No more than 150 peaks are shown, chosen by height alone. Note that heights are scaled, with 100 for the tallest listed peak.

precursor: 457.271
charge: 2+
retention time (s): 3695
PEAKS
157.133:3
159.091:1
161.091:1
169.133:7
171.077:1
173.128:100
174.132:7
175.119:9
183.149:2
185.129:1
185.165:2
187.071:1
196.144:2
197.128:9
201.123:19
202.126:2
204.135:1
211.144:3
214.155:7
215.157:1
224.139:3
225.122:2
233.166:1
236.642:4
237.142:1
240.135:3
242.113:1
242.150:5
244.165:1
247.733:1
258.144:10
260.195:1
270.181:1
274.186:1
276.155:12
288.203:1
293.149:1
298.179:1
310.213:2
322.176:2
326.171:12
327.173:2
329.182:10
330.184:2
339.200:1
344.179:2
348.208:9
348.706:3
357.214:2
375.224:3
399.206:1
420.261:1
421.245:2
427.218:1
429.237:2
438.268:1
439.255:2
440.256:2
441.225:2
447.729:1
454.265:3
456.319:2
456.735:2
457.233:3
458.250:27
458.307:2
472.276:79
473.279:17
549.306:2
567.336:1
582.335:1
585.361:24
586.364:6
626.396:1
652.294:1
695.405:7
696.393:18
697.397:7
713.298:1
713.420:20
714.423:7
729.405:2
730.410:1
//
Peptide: SLQIPVEK (firm)
Formula: C41H72N10O13 | Intensity explained: 80% | Protein match: Lipoate-protein ligase A (lplA, O67557) | Organism: Aquifex aeolicus | Precursor neutral mass: 912.527 Da | Order not shown by the fragments: S1-L2, E7-K8
Fragment matches:
| m/z | ion |
|---|---|
| 173.128 | a2 |
| 472.276 | y4 |
| 585.361 | y5 |
| 713.420 | y6 |
| 201.123 | b2 |
| 696.393 | y6-NH3 |
| 473.279 | y4 13C |
| 276.155 | y2 |
| 326.171 | int(PVE) |
| 258.144 | y2-H2O |
| 329.182 | b3 |
| 197.128 | int(PV) |
| 348.208 | y6-H2O^2+ |
| 714.423 | y6 13C |
| 174.132 | a2 13C |
| 214.155 | int(LQ-CO) |
| 695.405 | y6-H2O |
| 169.133 | int(PV-CO) |
| 697.397 | y6-NH3 13C |
| 586.364 | y5 13C |
| 242.150 | int(LQ) |
| 236.642 | y4^2+ |
| 375.224 | y3 |
| 211.144 | int(IP) |
| 454.265 | y4-H2O |
| 357.214 | y6^2+ |
| 183.149 | int(IP-CO) |
| 202.126 | b2 13C |
| 310.213 | int(IPV) |
| 327.173 | int(PVE) 13C |
| 330.184 | b3 13C |
| 439.255 | int(IPVE) |
| 237.142 | y4^2+ 13C |
| 438.268 | int(QIPV) |
| 215.157 | int(LQ-CO) 13C |
| 339.200 | int(QIP) |

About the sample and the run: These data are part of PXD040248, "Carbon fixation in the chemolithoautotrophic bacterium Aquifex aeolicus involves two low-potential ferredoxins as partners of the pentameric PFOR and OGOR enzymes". The sample was prepared from Aquifex aeolicus. Sample details: strain: VF5; material: cells; medium: SME mineral medium with thiosulfate under H2/CO2; time: late exponential phase; extract: total protein extract (5% SDS), S-Trap digestion. Protease used: trypsin. Measured on Q Exactive (HCD).